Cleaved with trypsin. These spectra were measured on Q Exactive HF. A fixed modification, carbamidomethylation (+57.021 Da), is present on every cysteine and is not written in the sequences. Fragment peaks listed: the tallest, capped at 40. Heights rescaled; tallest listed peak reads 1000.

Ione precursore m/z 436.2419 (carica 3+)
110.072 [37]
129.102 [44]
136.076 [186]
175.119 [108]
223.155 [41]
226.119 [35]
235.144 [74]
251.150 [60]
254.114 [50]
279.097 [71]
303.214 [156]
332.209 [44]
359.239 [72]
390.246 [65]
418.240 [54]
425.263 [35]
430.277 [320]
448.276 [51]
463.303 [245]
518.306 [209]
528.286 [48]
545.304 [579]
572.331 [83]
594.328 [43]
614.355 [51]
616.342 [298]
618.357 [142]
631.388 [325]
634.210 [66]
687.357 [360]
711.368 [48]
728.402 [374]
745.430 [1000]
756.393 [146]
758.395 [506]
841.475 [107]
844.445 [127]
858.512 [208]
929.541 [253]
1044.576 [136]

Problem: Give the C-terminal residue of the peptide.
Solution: The residue is arginine (R).

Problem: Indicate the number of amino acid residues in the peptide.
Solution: 11 amino acid residues.

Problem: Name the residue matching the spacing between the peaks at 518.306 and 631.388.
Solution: A difference of 113.082 is observed; it matches leucine or isoleucine (L/I), residue mass 113.084.

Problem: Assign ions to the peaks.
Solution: 175.119 [y1+ +R] | 303.214 [y2+ +K] | 390.246 [y3+ +S] | 518.306 [y4+ +Q] | 631.388 [y5+ +L] | 745.430 [y6+ +N] | 858.512 [y7+ +L] | 1044.576 [y9+ +DA] | 614.355 [y5-NH3+] | 728.402 [y6-NH3+] | 235.144 [a2+] | 279.097 [int(YD)] | 136.076 [Y immonium]

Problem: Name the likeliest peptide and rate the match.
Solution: VYDALNLQSKR
Est. probability: 99%
Alternative assignments: none

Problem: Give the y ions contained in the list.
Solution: y1, y2, y3, y4, y5, y6, y7 and y9.

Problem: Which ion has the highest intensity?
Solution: The peak at m/z 745.430 is the ion y6+, which here means the last 6 residues (NLQSKR), charge 1+.

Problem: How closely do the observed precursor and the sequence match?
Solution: The computed m/z is 436.2420; the error is therefore -0.2 ppm.

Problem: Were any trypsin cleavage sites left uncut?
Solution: 1, located after K10.